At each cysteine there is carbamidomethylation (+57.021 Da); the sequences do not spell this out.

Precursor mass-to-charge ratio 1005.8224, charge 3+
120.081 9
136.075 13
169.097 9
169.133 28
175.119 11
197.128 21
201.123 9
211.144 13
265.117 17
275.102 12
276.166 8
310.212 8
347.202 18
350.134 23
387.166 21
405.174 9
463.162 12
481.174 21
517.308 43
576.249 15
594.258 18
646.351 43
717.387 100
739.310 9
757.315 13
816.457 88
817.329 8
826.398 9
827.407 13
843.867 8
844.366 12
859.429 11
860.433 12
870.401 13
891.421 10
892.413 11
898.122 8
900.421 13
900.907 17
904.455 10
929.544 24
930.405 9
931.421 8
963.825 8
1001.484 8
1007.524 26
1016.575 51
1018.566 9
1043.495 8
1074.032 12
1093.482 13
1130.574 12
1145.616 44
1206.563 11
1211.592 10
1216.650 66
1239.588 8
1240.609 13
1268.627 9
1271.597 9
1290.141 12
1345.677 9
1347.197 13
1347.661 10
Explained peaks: Y immonium (136.075), y1 (175.119), SL internal (201.123), a2 (265.117), b2-H2O (275.102), y2 (276.166), y3 (347.202), b3 (350.134), b4-H2O (463.162), b4 (481.174), y5 (517.308), b5-H2O (576.249), b5 (594.258), y6 (646.351), y7 (717.387), b6-H2O (739.310), b6 (757.315), y8 (816.457), b15(2+) (843.867), b15(2+)+i (844.366), b7 (870.401), y9 (929.544), y10 (1016.575), y11 (1145.616), y12 (1216.650), b11 (1271.597)
Matches:
- EYGMIYLGKDTN[Deamidated]GENIAESLVAEGLATR	fairly high, 90%
- EYGMIYLGKDTNGEN[Deamidated]IAESLVAEGLATR	very low, 10%
The site of the modification is ambiguous.
Modifications: deamidation on N12 | Monoisotopic mass: 3014.4543 Da | Protein match: Staphylococcal nuclease domain-containing protein 1 (SND1, Q7KZF4) | Residues: 108-135 | Order taken from the database: E1-G3, G8-T11, N12-N15, G24-L25

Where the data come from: The sample comes from Homo sapiens. Experimental condition: extract: whole proteome; method: triplex SILAC (light/medium/heavy), basic reversed-phase fractionation, Q Exactive; silac mix: light lenalidomide 1 uM, medium lenalidomide 10 uM, heavy DMSO; fraction: 08. Cleavage enzyme: trypsin. Peptides were fragmented with HCD.